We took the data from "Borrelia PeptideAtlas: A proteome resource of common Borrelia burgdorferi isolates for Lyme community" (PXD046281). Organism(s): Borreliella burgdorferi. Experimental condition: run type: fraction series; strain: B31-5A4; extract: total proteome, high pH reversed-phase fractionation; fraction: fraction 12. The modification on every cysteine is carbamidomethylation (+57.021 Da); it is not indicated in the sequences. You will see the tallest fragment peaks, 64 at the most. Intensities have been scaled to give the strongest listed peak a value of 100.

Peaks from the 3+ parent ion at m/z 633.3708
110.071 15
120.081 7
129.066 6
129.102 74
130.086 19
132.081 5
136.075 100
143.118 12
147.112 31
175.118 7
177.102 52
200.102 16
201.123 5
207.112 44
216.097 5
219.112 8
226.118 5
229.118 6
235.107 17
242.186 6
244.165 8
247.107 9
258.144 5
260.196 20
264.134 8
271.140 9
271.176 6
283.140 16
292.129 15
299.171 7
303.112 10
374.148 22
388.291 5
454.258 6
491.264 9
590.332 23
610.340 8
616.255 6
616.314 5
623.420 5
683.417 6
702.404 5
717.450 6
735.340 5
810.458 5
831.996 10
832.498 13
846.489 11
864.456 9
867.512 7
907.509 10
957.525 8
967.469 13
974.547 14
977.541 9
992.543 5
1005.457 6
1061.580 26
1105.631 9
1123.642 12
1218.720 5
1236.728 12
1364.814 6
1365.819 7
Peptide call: no reliable match